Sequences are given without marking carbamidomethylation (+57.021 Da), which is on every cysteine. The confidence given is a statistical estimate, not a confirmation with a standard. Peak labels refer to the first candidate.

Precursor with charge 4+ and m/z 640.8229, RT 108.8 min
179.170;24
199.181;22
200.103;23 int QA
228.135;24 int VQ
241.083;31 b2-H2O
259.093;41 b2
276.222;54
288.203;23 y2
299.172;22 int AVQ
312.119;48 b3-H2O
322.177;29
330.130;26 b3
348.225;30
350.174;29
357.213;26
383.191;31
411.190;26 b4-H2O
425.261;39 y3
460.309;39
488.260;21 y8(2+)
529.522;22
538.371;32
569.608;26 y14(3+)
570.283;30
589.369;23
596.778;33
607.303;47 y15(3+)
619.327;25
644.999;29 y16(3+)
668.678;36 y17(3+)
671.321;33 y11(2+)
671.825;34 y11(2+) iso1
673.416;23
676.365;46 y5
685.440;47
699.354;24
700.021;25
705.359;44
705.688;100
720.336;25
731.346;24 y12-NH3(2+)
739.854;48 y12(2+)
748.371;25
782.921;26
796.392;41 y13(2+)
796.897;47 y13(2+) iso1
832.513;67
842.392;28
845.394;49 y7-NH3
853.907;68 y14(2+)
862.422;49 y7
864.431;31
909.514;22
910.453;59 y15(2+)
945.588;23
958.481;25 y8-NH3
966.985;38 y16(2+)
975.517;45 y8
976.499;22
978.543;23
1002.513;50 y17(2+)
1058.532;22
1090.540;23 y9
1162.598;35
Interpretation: EEAVQALIDLHNHDLGENHHLR
ID confidence: confident, 99%
Molecular formula: C109H170N36O36; Monoisotopic mass: 2559.2578 Da; Precursor mass error: +1.8 ppm; Explained intensity: 52%; Bonds covered: 15 of 21; From protein: Polypyrimidine tract-binding protein 1 (PTBP1, P26599); Residues: 528-549; Species: Homo sapiens; Measured neutral mass: 2559.262 Da; Residues the ladder does not order: V4-Q5, N12-H13, G16-E17, N18-H19, L21-R22

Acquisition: The sample was sourced from Homo sapiens. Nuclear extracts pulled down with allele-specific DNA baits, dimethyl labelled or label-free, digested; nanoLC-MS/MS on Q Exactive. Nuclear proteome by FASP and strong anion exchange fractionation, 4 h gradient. Fragment ions were generated by HCD.